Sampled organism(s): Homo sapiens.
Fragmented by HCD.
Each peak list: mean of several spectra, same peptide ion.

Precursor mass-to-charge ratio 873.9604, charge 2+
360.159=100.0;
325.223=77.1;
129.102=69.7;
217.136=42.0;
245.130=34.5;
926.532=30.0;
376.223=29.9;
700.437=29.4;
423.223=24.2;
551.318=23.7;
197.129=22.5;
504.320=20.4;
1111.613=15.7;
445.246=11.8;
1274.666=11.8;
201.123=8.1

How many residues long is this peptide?
15 residues in total.

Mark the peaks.
y3	376.223
y4	504.320
y6	700.437
y8	926.532
y10	1111.613
y11	1274.666
b2	245.130
b3	360.159
a2	217.136
int. PV	197.129
int. PVK	325.223
int. PEPV	423.223
int. PEPVK	551.318

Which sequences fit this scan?
IMDLYGQPEPVKPFL (near certain)

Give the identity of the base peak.
Ion: b3. m/z: 360.159. Corresponds to the first 3 residues (IMD), charge 1+.

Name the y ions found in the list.
y3, y4, y6, y8, y10 and y11.

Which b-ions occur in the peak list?
b2 and b3.

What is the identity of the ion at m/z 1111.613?
Ion y10 is the peak at m/z 1111.613: the last 10 residues (GQPEPVKPFL), charge 1+.